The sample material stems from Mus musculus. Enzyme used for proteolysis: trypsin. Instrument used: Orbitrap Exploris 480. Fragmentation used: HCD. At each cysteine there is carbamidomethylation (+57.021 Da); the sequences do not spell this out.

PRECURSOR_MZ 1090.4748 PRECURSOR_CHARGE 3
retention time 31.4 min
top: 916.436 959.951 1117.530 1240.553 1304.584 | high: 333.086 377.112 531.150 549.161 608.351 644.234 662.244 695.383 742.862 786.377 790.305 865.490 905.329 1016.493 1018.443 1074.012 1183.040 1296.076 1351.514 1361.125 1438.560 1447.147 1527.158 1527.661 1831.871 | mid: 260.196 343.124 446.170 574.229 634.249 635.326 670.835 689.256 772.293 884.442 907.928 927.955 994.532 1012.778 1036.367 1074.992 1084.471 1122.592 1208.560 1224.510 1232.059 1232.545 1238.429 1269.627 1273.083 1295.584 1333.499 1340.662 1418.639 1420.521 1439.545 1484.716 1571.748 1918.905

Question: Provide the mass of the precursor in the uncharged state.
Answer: 3268.403 Da; that is (m/z − 1.00728) times 3.

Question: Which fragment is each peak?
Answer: {"y2": 260.196, "y5": 608.351, "y6": 695.383, "y8": 865.490, "y9": 994.532, "y10": 1122.592, "y11": 1269.627, "y12": 1340.662, "y12++": 670.835, "y14": 1484.716, "y14++": 742.862, "y15": 1571.748, "y15++": 786.377, "y17": 1831.871, "y17++": 916.436, "y18": 1918.905, "y18++": 959.951, "y19++": 1016.493, "y20++": 1074.012, "y21++": 1117.530, "y22++": 1183.040, "y23++": 1240.553, "y24++": 1304.584, "y25++": 1361.125, "y26++": 1418.639, "y27++": 1447.147, "y28++": 1527.158, "y28+++": 1018.443, "b3": 377.112, "b5": 549.161, "b6": 662.244, "b7": 790.305, "b8": 905.329, "b9": 1036.367, "b11": 1238.429, "b12": 1351.514, "y17-CH4SO++": 884.442, "y17-NH3++": 907.928, "y18-CH4SO++": 927.955, "y23-CH4SO++": 1208.560, "y24-H2O++": 1295.584, "y24-NH3++": 1296.076, "b5-H2O": 531.150, "b6-H2O": 644.234, "b7-H2O": 772.293, "b12-H2O": 1333.499, "a6": 634.249, "precursor-H2O+++": 1084.471, "internal CGD": 333.086, "internal CGDL": 446.170, "y28++ isotope": 1527.661}

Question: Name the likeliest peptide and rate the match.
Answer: SECGDLQDMSDISPYSGSAM[+15.9949]QEGLSPNHLK
Conf.: 99%